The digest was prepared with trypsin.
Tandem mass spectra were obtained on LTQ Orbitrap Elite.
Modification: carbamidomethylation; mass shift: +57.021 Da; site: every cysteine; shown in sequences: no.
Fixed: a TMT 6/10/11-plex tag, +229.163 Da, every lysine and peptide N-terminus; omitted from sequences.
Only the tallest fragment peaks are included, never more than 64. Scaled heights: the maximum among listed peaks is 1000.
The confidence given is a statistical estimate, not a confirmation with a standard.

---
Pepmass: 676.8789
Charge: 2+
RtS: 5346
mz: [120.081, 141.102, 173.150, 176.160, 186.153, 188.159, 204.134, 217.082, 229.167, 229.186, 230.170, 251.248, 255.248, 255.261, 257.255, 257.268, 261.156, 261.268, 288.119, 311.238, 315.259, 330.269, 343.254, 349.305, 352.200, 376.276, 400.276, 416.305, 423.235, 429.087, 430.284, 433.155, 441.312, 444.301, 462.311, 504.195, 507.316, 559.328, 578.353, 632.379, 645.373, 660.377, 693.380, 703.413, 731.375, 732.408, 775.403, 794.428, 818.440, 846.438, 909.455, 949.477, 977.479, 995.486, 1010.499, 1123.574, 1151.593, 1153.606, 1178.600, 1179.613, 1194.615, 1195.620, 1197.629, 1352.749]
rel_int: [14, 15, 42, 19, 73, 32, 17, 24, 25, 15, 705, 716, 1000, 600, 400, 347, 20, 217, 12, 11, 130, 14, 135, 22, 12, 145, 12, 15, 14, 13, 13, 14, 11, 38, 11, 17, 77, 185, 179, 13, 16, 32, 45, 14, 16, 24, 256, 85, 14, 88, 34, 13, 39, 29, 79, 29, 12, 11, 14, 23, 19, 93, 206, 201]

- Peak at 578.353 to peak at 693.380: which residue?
  The separation is 115.027, consistent with aspartate (D) at residue mass 115.027.

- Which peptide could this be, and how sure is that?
  LTDTDAMK
Confidence in the match: 0.99

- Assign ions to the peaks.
  230.170 intact tag
288.119 internal TDA
315.259 a1
343.254 b1
376.276 y1
416.305 a2
433.155 internal TDTD
444.301 b2
507.316 y2
559.328 b3
578.353 y3
632.379 a4
660.377 b4
693.380 y4
775.403 b5
794.428 y5
818.440 a6
846.438 b6
909.455 y6
977.479 b7
1010.499 y7
1352.749 prec

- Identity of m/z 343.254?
  m/z 343.254 represents b1, namely the first residue (L), charge 1+.

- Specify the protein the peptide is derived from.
  ATP synthase subunit alpha (A0A3Q2G3Z7), residues 262 to 269 (other genes whose proteins hold it: 1).